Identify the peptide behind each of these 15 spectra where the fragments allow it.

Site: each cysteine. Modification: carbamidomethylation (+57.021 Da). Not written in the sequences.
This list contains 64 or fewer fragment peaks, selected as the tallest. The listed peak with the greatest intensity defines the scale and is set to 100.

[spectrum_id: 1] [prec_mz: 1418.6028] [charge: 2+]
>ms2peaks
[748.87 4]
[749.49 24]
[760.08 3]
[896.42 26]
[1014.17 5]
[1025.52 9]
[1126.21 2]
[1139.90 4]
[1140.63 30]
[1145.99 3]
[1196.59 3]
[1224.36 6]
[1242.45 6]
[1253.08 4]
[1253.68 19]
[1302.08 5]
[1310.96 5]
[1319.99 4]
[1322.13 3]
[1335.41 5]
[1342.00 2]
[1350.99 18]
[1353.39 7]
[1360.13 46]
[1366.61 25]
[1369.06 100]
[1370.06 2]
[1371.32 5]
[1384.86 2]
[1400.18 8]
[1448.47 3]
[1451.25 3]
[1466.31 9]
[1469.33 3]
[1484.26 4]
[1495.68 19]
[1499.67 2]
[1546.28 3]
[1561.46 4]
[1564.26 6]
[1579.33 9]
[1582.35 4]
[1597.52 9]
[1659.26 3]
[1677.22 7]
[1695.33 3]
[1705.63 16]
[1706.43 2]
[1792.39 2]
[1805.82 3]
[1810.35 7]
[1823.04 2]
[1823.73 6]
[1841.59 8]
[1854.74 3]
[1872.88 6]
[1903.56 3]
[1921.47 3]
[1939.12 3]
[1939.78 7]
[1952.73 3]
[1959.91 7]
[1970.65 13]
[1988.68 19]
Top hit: ESETFS[Phospho]DSS[Phospho]PIEIIDEFPTFVSAK via the M+1 peak
Conf.: 60%
Alternative assignments: ESET[Phospho]FSDSS[Phospho]PIEIIDEFPTFVSAK via the M+1 peak, 15%; ESETFSDS[Phospho]S[Phospho]PIEIIDEFPTFVSAK via the M+1 peak, 10%; ES[Phospho]ETFSDSS[Phospho]PIEIIDEFPTFVSAK via the M+1 peak, 5%
Source protein: Reticulon-4 (Rtn4, Q99P72)
Location: 831-854
Peak assignments for the leading candidate: 749.49 = y7; 896.42 = y8; 1025.52 = y9; 1140.63 = y10; 1145.99 = y20-H3PO4²⁺; 1196.59 = y21-H3PO4²⁺; 1242.45 = b11-H3PO4; 1253.68 = y11; 1366.61 = y12; 1369.06 = p-H3PO4²⁺; 1371.32 = b12-H3PO4; 1469.33 = b12; 1495.68 = y13; 1582.35 = b13; 1597.52 = b14-H3PO4; 1705.63 = y15; 1706.43 = y15 M+1; 1841.59 = b16-H3PO4; 1854.74 = y16-H2O; 1872.88 = y16; 1939.78 = b16; 1959.91 = y17; 1988.68 = b17-H3PO4

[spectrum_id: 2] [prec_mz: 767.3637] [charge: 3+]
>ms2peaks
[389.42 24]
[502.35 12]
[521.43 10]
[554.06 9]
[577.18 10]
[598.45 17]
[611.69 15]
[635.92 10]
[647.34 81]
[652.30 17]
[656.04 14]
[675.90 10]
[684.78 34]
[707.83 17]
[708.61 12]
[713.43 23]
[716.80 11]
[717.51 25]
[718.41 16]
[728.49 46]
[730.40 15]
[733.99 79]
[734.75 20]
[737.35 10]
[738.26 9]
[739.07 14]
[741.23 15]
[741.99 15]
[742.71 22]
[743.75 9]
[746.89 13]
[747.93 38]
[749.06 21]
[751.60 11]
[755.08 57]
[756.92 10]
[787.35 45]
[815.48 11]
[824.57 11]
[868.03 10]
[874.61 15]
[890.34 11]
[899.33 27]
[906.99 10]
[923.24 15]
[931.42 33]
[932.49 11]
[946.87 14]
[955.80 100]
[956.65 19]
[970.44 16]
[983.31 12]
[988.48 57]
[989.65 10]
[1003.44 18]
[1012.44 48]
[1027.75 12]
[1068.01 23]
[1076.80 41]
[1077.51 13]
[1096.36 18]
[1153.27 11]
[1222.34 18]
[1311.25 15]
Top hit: LNS[Phospho]GSLSEDLGSAGGSGDIILEK via the M+1 peak
Conf.: 60%
Alternative assignments: LNSGS[Phospho]LSEDLGSAGGSGDIILEK via the M+1 peak, 25%; LNSGSLS[Phospho]EDLGSAGGSGDIILEK via the M+1 peak, 10%
Source protein: Histone-lysine N-methyltransferase EHMT2 (Ehmt2, Q9Z148)
Location: 283-305
Peak assignments for the leading candidate: 502.35 = y4; 577.18 = b11²⁺; 611.69 = b12-H2O²⁺; 635.92 = b14-H3PO4²⁺; 647.34 = b13-H2O²⁺; 652.30 = b6; 675.90 = b14-H2O²⁺; 684.78 = b14²⁺; 713.43 = b15²⁺; 716.80 = y15²⁺; 730.40 = y6; 733.99 = p-H3PO4³⁺; 747.93 = b16-H2O²⁺; 756.92 = b16²⁺; 787.35 = y7; 824.57 = y17²⁺; 890.34 = b19-H2O²⁺; 899.33 = b19²⁺; 906.99 = b20-H3PO4²⁺; 931.42 = y9; 932.49 = y9 M+1; 946.87 = b20-H2O²⁺; 955.80 = b20²⁺; 970.44 = y10-H2O; 983.31 = b9; 988.48 = y10; 989.65 = y10 M+1; 1003.44 = b21-H2O²⁺; 1012.44 = b21²⁺; 1068.01 = b22-H2O²⁺; 1076.80 = b22²⁺; 1096.36 = b10

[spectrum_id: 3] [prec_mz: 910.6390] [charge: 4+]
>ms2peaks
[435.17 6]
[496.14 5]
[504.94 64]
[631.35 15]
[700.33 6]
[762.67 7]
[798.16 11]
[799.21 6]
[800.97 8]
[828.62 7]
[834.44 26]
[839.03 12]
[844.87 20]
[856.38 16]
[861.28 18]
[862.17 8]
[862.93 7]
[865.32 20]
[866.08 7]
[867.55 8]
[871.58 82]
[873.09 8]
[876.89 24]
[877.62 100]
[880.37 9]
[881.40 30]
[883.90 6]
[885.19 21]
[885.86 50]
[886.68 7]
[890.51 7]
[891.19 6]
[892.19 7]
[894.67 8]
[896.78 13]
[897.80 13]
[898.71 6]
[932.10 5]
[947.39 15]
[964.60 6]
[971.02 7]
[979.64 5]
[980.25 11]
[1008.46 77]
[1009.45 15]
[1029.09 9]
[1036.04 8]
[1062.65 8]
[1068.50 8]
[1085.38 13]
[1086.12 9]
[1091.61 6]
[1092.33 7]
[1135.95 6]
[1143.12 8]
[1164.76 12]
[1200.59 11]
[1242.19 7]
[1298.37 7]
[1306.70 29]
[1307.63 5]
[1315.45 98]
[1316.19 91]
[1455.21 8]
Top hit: M[Oxidation]ESLGS[Phospho]PRTEEDRENTQIDDTEPLS[Phospho]PVSNSK via the M+2 peak
Conf.: 60%
Alternative assignments: M[Oxidation]ES[Phospho]LGSPRTEEDRENTQIDDTEPLS[Phospho]PVSNSK via the M+2 peak, 25%; M[Oxidation]ESLGSPRT[Phospho]EEDRENTQIDDTEPLS[Phospho]PVSNSK via the M+2 peak, 5%
Peak assignments for the leading candidate: 435.17 = y4; 504.94 = y9²⁺; 631.35 = y6; 798.16 = b7 or y7; 834.44 = b21³⁺; 844.87 = b22-H3PO4³⁺; 856.38 = b8-H3PO4; 865.32 = b15-H3PO4²⁺; 877.62 = b22³⁺; 885.86 = p-H3PO4⁴⁺; 980.25 = b17-H3PO4²⁺ or y25³⁺; 1008.46 = y9; 1009.45 = y9 M+1; 1029.09 = b17²⁺; 1068.50 = b27³⁺; 1085.38 = b18²⁺; 1092.33 = y28³⁺; 1143.12 = b19²⁺; 1200.59 = b20²⁺; 1242.19 = b21-H2O²⁺; 1306.70 = b22-H2O²⁺; 1315.45 = b22²⁺ or b23-H3PO4²⁺; 1455.21 = b25-H3PO4²⁺

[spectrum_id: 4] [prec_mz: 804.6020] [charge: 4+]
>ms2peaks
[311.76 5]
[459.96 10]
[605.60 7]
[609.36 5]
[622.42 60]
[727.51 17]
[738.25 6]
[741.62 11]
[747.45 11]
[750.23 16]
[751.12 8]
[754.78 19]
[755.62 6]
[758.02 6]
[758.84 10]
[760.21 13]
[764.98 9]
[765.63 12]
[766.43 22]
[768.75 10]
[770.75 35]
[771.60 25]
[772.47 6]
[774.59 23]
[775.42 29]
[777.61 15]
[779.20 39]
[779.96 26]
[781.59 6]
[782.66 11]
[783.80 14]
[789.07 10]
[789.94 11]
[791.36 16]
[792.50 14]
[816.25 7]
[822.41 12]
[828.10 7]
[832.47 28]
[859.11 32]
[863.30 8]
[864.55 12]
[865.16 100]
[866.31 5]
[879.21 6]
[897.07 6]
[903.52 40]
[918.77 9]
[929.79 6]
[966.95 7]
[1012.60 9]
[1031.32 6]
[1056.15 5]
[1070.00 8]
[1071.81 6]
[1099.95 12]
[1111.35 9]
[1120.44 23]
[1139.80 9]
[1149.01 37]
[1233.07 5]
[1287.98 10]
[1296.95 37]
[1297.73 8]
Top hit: M[Oxidation]GRFPVREDLS[Phospho]DVT[Phospho]DEDTGPAQPPPPSK via the M+1 peak
Conf.: 75%
Alternative assignments: M[Oxidation]GRFPVREDLS[Phospho]DVTDEDT[Phospho]GPAQPPPPSK via the M+1 peak, 10%
Source protein: Rab-like protein 6 (Rabl6, Q5U3K5)
Location: 584-611
Peak assignments for the leading candidate: 311.76 = y6²⁺; 459.96 = y9²⁺; 609.36 = b10²⁺; 622.42 = y6; 747.45 = b18³⁺; 750.23 = y7 or b12²⁺; 766.43 = b19³⁺ or b20-H3PO4³⁺; 822.41 = b21³⁺; 832.47 = a7 or b22-H3PO4³⁺; 903.52 = y24³⁺; 1012.60 = b16²⁺; 1056.15 = y19²⁺; 1070.00 = b17²⁺; 1071.81 = b18-H3PO4²⁺; 1099.95 = b19-H3PO4²⁺; 1120.44 = b18²⁺; 1149.01 = b19²⁺; 1233.07 = b21²⁺; 1287.98 = b22-H2O²⁺; 1296.95 = b22²⁺ or b23-H3PO4²⁺

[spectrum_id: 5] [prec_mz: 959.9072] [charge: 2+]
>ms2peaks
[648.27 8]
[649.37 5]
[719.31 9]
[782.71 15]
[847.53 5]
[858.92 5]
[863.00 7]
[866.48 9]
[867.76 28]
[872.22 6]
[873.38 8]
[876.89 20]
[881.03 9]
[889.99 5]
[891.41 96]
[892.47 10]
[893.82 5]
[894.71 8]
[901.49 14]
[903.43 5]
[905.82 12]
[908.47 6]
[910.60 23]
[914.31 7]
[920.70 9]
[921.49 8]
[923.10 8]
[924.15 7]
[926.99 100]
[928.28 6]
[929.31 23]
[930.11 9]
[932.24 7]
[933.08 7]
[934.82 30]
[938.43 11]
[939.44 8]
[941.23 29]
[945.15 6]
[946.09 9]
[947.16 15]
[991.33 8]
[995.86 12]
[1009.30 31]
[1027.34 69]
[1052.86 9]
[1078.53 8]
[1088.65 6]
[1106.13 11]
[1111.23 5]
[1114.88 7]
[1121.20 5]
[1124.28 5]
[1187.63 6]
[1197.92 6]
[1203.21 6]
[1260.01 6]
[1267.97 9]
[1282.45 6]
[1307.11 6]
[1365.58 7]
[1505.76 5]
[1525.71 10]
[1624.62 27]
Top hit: STGS[Phospho]PSSQSQPGTGWVQF via the M+1 peak
Conf.: 45%
Alternative assignments: STGSPSS[Phospho]QSQPGTGWVQF via the M+1 peak, 10%; STGSPS[Phospho]SQSQPGTGWVQF via the M+1 peak, 10%; S[Phospho]TGSPSSQSQPGTGWVQF via the M+1 peak, 10%
Peak assignments for the leading candidate: 719.31 = y6-H2O; 873.38 = y8-H2O; 891.41 = y8; 892.47 = y8 M+1; 910.60 = p-H3PO4²⁺; 929.31 = b10-H3PO4; 930.11 = b10-H3PO4 M+1; 1009.30 = b10-H2O; 1027.34 = b10; 1124.28 = b11; 1282.45 = b13; 1505.76 = y14; 1525.71 = b15; 1624.62 = b16

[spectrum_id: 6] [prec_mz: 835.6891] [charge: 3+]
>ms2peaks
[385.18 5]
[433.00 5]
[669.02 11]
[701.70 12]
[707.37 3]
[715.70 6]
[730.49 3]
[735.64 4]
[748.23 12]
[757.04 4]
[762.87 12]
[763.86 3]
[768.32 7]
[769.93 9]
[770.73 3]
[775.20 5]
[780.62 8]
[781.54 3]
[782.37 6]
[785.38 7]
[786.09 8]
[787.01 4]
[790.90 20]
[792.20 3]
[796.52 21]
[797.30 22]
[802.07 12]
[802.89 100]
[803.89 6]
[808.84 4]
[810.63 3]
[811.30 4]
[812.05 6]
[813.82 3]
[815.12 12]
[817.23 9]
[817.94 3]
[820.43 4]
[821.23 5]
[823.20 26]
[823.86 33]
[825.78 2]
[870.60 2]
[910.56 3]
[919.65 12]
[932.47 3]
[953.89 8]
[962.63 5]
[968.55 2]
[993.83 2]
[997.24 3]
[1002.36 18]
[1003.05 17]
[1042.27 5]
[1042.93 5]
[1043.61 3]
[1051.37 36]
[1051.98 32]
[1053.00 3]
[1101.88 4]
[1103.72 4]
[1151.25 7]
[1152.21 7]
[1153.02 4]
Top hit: LSTTPS[Phospho]PTNS[Phospho]LHEDGVDDFRR via the M+1 peak
Conf.: 55%
Alternative assignments: LSTTPS[Phospho]PT[Phospho]NSLHEDGVDDFRR via the M+1 peak, 10%
Peak assignments for the leading candidate: 385.18 = b4-H2O; 669.02 = y16³⁺ or y17-H3PO4³⁺; 701.70 = y17³⁺; 802.89 = p-H3PO4³⁺; 820.43 = y13²⁺; 919.65 = y15²⁺; 953.89 = y16-H3PO4²⁺; 1003.05 = y16²⁺; 1051.37 = y17²⁺; 1103.72 = y19-H3PO4²⁺

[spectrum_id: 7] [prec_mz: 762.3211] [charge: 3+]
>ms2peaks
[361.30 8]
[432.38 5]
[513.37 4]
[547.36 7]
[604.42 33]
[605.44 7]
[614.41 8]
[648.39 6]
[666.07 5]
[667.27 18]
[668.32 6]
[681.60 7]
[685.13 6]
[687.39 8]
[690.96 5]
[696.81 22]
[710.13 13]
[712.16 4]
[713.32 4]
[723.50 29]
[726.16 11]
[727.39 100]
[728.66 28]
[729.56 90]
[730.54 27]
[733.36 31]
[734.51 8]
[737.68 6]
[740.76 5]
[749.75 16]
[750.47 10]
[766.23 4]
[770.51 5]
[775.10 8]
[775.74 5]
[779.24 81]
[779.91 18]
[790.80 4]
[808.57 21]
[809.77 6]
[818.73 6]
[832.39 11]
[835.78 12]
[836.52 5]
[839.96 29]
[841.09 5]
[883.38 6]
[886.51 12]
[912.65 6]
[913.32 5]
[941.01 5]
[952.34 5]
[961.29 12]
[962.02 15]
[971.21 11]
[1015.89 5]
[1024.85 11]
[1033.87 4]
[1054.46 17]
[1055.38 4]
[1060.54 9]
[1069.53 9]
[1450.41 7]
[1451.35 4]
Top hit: RNLETLPSFS[Phospho]S[Phospho]DEEDSVAK via the M+1 peak
Conf.: 45%
Alternative assignments: RNLETLPS[Phospho]FS[Phospho]SDEEDSVAK via the M+1 peak, 30%; RNLETLPS[Phospho]FSS[Phospho]DEEDSVAK via the M+1 peak, 20%
Source protein: Proline-rich protein 12 (Prr12, E9PYL2)
Location: 1363-1381
Peak assignments for the leading candidate: 513.37 = b4; 604.42 = b10-H2O²⁺; 614.41 = b5; 648.39 = y6; 687.39 = y11²⁺; 696.81 = b11²⁺; 727.39 = b6; 729.56 = p-H3PO4³⁺; 779.24 = y13²⁺; 818.73 = b13²⁺; 835.78 = y14²⁺; 886.51 = y15²⁺; 941.01 = b15²⁺; 961.29 = y9-H3PO4; 1024.85 = b17-H2O²⁺; 1033.87 = b17²⁺; 1060.54 = b18-H2O²⁺; 1069.53 = b18²⁺

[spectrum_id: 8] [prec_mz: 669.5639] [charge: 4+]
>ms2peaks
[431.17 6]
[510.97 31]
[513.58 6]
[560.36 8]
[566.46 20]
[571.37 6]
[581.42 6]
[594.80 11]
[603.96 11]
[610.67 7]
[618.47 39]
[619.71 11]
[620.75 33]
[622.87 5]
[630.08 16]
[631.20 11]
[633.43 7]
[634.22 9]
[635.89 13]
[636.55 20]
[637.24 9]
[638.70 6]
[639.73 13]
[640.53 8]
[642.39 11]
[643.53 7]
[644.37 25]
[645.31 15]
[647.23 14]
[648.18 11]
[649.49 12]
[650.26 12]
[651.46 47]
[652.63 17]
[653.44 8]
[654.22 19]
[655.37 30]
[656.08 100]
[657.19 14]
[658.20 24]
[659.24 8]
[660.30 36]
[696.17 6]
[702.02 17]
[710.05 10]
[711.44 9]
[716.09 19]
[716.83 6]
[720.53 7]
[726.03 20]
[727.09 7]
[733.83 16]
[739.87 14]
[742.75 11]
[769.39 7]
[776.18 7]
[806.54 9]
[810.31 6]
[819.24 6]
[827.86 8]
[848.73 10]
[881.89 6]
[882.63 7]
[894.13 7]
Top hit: unidentified

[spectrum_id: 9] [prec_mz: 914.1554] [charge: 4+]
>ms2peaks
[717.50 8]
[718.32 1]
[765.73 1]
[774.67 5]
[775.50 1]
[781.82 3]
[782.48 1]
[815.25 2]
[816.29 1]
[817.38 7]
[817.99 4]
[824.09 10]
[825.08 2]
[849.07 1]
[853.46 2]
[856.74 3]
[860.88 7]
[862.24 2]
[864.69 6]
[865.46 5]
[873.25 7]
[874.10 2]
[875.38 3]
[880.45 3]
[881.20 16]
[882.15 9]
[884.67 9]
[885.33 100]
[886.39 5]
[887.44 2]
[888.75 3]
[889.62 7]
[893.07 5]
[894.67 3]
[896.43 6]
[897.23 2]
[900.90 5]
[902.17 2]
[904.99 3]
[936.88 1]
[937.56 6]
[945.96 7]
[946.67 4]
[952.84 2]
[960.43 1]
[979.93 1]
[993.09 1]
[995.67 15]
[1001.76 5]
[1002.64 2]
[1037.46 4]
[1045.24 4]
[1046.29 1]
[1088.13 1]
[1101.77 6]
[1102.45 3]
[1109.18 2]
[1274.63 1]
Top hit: QDS[Phospho]NRS[Phospho]EKETTQVVQEAEPESGAQPRPGYFK via the M+1 peak
Conf.: 50%
Alternative assignments: QDS[Phospho]NRSEKET[Phospho]TQVVQEAEPESGAQPRPGYFK via the M+1 peak, 10%; QDS[Phospho]NRSEKETT[Phospho]QVVQEAEPESGAQPRPGYFK via the M+1 peak, 10%; QDSNRS[Phospho]EKET[Phospho]TQVVQEAEPESGAQPRPGYFK via the M+1 peak, 5%
Peak assignments for the leading candidate: 717.50 = y13²⁺; 817.38 = y15²⁺; 995.67 = y18²⁺; 1045.24 = y19²⁺; 1109.18 = y20²⁺

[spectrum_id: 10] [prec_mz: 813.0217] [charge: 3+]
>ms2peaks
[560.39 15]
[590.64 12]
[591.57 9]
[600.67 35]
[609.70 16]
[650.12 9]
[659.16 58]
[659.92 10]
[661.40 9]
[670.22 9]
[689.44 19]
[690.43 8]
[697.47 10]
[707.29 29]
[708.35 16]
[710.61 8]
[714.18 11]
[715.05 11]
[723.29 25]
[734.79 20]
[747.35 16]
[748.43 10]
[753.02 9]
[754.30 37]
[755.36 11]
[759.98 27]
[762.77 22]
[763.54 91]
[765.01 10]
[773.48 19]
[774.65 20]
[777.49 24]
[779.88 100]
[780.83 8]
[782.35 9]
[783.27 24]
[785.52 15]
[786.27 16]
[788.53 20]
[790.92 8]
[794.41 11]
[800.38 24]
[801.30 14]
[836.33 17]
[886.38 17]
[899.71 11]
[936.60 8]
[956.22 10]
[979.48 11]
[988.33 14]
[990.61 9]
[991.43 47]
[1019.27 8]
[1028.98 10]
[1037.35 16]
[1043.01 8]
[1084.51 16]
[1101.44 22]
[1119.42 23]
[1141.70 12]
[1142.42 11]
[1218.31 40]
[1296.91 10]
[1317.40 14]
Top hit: no confident match

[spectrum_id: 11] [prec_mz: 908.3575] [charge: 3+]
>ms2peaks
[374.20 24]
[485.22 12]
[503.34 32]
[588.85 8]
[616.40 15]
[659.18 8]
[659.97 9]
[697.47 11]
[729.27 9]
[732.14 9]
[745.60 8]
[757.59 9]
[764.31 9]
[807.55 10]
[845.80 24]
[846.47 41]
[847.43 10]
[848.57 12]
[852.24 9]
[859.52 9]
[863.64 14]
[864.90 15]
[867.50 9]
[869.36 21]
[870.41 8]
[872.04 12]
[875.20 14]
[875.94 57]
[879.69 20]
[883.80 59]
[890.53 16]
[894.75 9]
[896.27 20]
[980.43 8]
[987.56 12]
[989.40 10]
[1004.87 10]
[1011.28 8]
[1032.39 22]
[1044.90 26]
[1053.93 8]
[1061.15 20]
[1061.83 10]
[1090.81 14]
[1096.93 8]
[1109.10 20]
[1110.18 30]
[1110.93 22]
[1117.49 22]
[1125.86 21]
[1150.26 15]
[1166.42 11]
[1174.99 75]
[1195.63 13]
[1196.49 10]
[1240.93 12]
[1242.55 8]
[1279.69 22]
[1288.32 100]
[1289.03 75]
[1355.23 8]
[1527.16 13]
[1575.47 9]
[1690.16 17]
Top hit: SS[Phospho]S[Phospho]QDSLDESMEAYWTELENIK via the M+1 peak
Conf.: 25%
Alternative assignments: SSS[Phospho]QDS[Phospho]LDESMEAYWTELENIK via the M+1 peak, 15%; SS[Phospho]SQDS[Phospho]LDESMEAYWTELENIK via the M+1 peak, 15%; S[Phospho]SS[Phospho]QDSLDESMEAYWTELENIK via the M+1 peak, 15%
Peak assignments for the leading candidate: 374.20 = y3; 485.22 = y4-H2O; 503.34 = y4; 616.40 = y5; 745.60 = y6; 764.31 = b13²⁺ or y12²⁺; 807.55 = y13²⁺; 845.80 = b14²⁺; 846.47 = y7; 847.43 = y7 M+1; 872.04 = y14²⁺; 989.40 = b16²⁺; 1004.87 = b17-H3PO4²⁺; 1011.28 = b9-H3PO4; 1032.39 = y8; 1044.90 = b17-H2O²⁺; 1053.93 = b17²⁺; 1061.83 = b18-H3PO4²⁺; 1109.10 = b9; 1110.18 = b18²⁺; 1125.86 = b19-H3PO4²⁺; 1174.99 = b19²⁺; 1195.63 = y9; 1196.49 = y9 M+1; 1279.69 = b21-H2O²⁺; 1288.32 = b21²⁺

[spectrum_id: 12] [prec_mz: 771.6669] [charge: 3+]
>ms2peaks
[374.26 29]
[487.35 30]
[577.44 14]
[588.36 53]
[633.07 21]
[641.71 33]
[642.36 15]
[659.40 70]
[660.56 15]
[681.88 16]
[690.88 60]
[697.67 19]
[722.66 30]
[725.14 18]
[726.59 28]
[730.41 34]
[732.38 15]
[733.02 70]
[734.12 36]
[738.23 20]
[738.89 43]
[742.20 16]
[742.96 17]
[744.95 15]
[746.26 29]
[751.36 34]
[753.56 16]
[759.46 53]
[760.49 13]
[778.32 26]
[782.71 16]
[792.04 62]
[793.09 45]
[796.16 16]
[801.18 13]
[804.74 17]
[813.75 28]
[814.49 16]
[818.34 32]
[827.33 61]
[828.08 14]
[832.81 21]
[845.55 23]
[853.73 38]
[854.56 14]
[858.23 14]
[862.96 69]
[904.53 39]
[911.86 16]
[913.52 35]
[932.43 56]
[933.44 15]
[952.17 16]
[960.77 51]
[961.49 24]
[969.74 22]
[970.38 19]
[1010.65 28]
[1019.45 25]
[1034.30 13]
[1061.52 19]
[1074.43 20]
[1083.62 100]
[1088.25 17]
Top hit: TGS[Phospho]TSSKEDDYESDAATIVQK via the M+1 peak
Conf.: 30%
Alternative assignments: TGSTS[Phospho]SKEDDYESDAATIVQK via the M+1 peak, 20%; TGSTSS[Phospho]KEDDYESDAATIVQK via the M+1 peak, 15%; T[Phospho]GSTSSKEDDYESDAATIVQK via the M+1 peak, 15%
Source protein: E3 ubiquitin-protein ligase UBR4 (Ubr4, A2AN08)
Location: 360-380
Peak assignments for the leading candidate: 374.26 = y3; 487.35 = y4; 577.44 = b11-H3PO4²⁺; 588.36 = y5; 641.71 = b12-H3PO4²⁺; 659.40 = y6; 660.56 = y6 M+1; 681.88 = b12-H2O²⁺; 690.88 = b12²⁺; 730.41 = y7; 738.89 = p-H3PO4³⁺; 742.96 = b14-H3PO4²⁺; 778.32 = b15-H3PO4²⁺; 792.04 = b14²⁺; 827.33 = b15²⁺; 845.55 = y8; 858.23 = b8; 862.96 = b16²⁺; 913.52 = b17²⁺; 932.43 = y9; 933.44 = y9 M+1; 1019.45 = b19²⁺; 1061.52 = y10; 1074.43 = b20-H2O²⁺; 1083.62 = b20²⁺

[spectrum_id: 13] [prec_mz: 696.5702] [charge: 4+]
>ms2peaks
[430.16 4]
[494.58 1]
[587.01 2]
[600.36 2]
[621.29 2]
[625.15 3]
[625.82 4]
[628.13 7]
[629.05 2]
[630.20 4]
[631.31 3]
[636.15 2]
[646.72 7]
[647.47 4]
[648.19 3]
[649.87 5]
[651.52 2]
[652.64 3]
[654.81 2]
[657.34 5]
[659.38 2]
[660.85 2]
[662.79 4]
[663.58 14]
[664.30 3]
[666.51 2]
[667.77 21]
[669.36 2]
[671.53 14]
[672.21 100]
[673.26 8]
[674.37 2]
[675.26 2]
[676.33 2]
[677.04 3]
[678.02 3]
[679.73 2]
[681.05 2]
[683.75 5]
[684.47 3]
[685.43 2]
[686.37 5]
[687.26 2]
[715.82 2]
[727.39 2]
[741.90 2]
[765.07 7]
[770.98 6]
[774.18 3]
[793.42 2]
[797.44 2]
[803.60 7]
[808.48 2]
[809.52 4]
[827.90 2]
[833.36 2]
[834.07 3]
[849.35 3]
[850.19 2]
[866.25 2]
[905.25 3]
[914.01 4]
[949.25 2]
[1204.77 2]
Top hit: S[Phospho]VSHGSNHAQNAEEQRNEPSVSIPK via the M+1 peak
Conf.: 35%
Alternative assignments: SVS[Phospho]HGSNHAQNAEEQRNEPSVSIPK via the M+1 peak, 30%; SVSHGS[Phospho]NHAQNAEEQRNEPSVSIPK via the M+1 peak, 25%
Source protein: Protein PRRC2C (Prrc2c, Q3TLH4)
Location: 899-923
Peak assignments for the leading candidate: 430.16 = b9-H3PO4²⁺; 672.21 = p-H3PO4⁴⁺; 715.82 = b14-H3PO4²⁺

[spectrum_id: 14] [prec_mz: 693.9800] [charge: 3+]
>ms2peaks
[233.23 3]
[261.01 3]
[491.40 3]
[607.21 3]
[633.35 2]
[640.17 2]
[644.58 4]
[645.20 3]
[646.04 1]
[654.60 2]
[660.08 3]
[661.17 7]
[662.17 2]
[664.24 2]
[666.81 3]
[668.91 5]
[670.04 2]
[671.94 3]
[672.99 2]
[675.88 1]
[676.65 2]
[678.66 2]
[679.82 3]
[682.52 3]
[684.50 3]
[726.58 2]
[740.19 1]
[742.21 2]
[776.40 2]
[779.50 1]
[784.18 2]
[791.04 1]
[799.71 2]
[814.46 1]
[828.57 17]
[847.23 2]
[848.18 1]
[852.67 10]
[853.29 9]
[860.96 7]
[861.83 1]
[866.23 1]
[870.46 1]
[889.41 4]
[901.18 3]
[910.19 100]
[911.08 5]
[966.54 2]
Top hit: FLYGDEEEDIKSES[Phospho]PLK via the M+1 peak
Conf.: 80%
Alternative assignments: FLYGDEEEDIKS[Phospho]ESPLK via the M+1 peak, 15%
Source protein: Zinc finger protein 318 (Znf318, Q99PP2)
Location: 567-583
Peak assignments for the leading candidate: 233.23 = a2; 261.01 = b2; 491.40 = y8²⁺; 668.91 = y11-H2O²⁺; 828.57 = y14²⁺; 852.67 = b14-H2O²⁺; 860.96 = y15-H3PO4²⁺; 910.19 = y15²⁺

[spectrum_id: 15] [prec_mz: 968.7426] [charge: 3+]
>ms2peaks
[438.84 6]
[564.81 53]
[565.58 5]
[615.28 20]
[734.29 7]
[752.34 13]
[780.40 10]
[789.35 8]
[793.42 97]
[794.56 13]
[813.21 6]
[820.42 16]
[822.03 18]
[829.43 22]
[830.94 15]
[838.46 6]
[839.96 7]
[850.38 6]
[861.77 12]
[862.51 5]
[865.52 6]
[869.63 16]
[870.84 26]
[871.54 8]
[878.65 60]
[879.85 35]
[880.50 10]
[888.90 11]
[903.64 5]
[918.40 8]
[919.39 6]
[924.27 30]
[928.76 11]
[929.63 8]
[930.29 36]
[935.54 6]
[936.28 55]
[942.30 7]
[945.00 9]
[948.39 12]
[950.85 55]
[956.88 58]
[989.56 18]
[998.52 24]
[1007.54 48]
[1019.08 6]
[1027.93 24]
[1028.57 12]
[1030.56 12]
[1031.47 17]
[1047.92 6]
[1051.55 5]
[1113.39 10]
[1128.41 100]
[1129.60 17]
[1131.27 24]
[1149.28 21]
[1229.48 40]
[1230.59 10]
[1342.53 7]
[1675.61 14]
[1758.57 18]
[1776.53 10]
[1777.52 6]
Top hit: AGKS[Phospho]GTST[Phospho]PTTPGSTAITPGT[Phospho]PPSYSSR
Conf.: 30%
Alternative assignments: AGKS[Phospho]GTS[Phospho]TPTTPGSTAITPGT[Phospho]PPSYSSR, 20%; AGKS[Phospho]GT[Phospho]STPTTPGSTAITPGT[Phospho]PPSYSSR, 15%; AGKSGT[Phospho]ST[Phospho]PTTPGSTAITPGT[Phospho]PPSYSSR, 10%
Peak assignments for the leading candidate: 438.84 = y8-H3PO4²⁺; 564.81 = y10²⁺; 615.28 = y11²⁺; 752.34 = b8-H3PO4 or y15-H3PO4²⁺; 789.35 = b17-H3PO4²⁺; 793.42 = y7; 794.56 = y7 M+1; 829.43 = b17-H2O²⁺ or y17-H3PO4²⁺; 838.46 = b17²⁺; 839.96 = b18-H3PO4²⁺; 850.38 = b8; 869.63 = y17-H2O²⁺; 878.65 = y17²⁺; 888.90 = b18²⁺ or b19-H3PO4²⁺; 930.29 = b9-NH3 or y19-H3PO4²⁺; 936.28 = p-H3PO4³⁺; 956.88 = b20-H2O²⁺; 1007.54 = b21-H3PO4²⁺; 1019.08 = y20-H2O²⁺; 1027.93 = y20²⁺; 1030.56 = y10-H3PO4; 1031.47 = y9; 1051.55 = b11-H3PO4; 1128.41 = y10; 1129.60 = y10 M+1; 1131.27 = b11-H2O or y11-H3PO4; 1149.28 = b11; 1229.48 = y11; 1230.59 = y11 M+1; 1342.53 = y12; 1675.61 = b17; 1776.53 = b18; 1777.52 = b18 M+1

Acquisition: Organism of origin: Mus musculus. Digestion enzyme: trypsin. The peptides were measured on LTQ Orbitrap. The fragment scans are low resolution (about ±0.5 m/z).